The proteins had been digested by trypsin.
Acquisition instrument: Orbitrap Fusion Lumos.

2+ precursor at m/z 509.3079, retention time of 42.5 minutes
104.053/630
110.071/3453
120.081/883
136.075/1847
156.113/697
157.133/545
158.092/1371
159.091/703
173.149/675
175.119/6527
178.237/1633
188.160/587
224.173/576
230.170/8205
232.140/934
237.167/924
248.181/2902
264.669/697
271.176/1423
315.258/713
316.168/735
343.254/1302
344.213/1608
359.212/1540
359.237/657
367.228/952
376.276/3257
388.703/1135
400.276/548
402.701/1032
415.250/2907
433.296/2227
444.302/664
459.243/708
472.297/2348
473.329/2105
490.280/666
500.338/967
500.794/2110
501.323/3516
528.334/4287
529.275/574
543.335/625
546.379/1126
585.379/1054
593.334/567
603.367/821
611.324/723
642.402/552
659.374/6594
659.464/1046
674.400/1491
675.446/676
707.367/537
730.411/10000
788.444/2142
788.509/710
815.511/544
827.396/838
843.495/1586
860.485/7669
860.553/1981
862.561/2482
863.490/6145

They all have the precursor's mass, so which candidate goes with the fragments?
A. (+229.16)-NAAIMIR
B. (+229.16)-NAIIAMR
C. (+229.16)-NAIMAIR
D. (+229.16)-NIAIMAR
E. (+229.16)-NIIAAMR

(+229.16)-NAIMAIR, candidate C. Counting the matched b and y ions gives 7 for A, 8 for B, 11 for C, 6 for D and 4 for E.

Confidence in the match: 0.99
Annotated peaks:
104.05,M immonium
158.09,y1-17
175.12,y1
230.17,cleaved tag
271.18,y2-17
316.17,int. AIM
344.21,b1
359.24,y3
415.25,b2
490.28,y4
500.34,a3
500.79,precursor-17^2
528.33,b3
603.37,y5
659.37,b4
674.40,y6
730.41,b5
843.50,b6